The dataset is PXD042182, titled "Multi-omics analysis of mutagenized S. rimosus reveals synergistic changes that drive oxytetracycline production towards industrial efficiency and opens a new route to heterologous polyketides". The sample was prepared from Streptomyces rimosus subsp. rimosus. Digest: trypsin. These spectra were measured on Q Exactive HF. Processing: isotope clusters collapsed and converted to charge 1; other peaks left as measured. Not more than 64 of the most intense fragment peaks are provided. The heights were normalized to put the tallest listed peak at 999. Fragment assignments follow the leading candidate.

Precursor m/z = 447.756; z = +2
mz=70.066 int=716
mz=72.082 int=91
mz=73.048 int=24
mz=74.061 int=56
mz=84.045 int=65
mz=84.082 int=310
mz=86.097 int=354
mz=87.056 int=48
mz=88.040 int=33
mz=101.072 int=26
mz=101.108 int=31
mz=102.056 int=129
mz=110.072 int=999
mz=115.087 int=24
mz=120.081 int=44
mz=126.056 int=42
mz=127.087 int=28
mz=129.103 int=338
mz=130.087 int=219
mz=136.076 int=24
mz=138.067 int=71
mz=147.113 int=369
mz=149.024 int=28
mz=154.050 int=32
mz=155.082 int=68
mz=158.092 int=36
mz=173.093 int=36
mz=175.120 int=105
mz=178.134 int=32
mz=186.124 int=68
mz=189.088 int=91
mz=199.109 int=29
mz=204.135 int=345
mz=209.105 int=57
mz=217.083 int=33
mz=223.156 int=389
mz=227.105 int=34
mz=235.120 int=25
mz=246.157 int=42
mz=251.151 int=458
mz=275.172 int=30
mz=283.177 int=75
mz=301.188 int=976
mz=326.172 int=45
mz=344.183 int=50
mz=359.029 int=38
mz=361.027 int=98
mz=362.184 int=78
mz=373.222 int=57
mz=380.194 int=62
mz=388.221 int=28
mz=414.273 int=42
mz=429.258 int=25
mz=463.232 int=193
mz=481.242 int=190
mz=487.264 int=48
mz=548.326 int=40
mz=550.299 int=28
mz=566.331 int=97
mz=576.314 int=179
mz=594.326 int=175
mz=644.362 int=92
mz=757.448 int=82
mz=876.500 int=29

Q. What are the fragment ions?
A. 147.113 y1 | 204.135 y2 | 301.188 y3 | 414.273 y4 | 644.362 y6 | 757.448 y7 | 251.151 b2 | 380.194 b3 | 481.242 b4 | 594.326 b5 | 129.103 y1-H2O | 130.087 y1-NH3 | 186.124 y2-H2O | 283.177 y3-H2O | 362.184 b3-H2O | 463.232 b4-H2O | 576.314 b5-H2O | 223.156 a2 | 566.331 a5 | 127.087 internal PG-CO | 155.082 internal PG | 326.172 internal LET-H2O | 344.183 internal LET | 70.066 immonium P | 74.061 immonium T | 84.045 immonium E-H2O | 84.082 immonium K-NH3 | 86.097 immonium L/I | 101.108 immonium K | 102.056 immonium E | 110.072 immonium H

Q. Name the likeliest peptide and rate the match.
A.
* HLETLPGK (0.99)